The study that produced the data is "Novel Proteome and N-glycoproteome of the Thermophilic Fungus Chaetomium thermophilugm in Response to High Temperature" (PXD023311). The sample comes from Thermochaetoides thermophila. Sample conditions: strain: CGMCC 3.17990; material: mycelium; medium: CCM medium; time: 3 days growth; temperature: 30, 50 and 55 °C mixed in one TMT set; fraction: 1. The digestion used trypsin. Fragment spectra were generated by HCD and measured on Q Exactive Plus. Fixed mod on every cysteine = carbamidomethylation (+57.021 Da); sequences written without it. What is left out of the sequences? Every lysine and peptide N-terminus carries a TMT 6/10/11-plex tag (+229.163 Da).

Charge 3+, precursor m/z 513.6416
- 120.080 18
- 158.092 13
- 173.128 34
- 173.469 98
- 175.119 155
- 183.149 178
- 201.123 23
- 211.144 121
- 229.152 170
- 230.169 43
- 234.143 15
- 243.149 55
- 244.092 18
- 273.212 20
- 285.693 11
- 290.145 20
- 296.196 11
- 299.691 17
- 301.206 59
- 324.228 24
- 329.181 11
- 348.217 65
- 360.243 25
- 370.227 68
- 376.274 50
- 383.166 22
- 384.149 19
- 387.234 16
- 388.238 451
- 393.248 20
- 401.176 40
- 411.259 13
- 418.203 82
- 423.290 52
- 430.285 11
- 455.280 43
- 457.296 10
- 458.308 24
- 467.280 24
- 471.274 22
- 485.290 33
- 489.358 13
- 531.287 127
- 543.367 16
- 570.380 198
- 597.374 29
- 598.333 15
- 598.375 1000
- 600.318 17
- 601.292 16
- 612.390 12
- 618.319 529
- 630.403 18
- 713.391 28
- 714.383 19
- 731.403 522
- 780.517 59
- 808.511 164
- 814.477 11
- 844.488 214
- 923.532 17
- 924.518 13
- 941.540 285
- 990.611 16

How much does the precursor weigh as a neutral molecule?
(m/z − 1.00728) × 3 = 1537.903 Da.

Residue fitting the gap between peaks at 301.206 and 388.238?
The two peaks differ by 87.032; this matches serine (S), residue mass 87.032.

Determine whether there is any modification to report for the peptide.
No.

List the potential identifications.
#1 ASPLPLLSIQDR [high, 99%]

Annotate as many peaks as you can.
158.092 y(1)-NH3, 173.128 int(LS-CO), 175.119 y(1), 183.149 int(PL-CO), 201.123 int(LS), 211.144 int(PL), 230.169 cleaved tag, 244.092 int(QD), 273.212 a(1), 290.145 y(2), 301.206 b(1), 324.228 int(LPL), 329.181 int(SIQ), 360.243 a(2), 370.227 b(2)-H2O, 388.238 b(2), 401.176 y(3)-NH3, 411.259 int(PLLS), 418.203 y(3), 457.296 a(3), 467.280 b(3)-H2O, 471.274 y(8)++, 485.290 b(3), 531.287 y(4), 570.380 a(4), 598.375 b(4), 601.292 y(5)-NH3, 618.319 y(5), 713.391 y(6)-H2O, 714.383 y(6)-NH3, 731.403 y(6), 780.517 a(6), 808.511 b(6), 844.488 y(7), 923.532 y(8)-H2O, 924.518 y(8)-NH3, 941.540 y(8), 990.611 b(8)-H2O

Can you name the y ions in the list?
y1, y2, y3, y4, y5, y6, y7 and y8.

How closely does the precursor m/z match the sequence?
That is an error of -0.1 ppm, since the calculated m/z is 513.6416.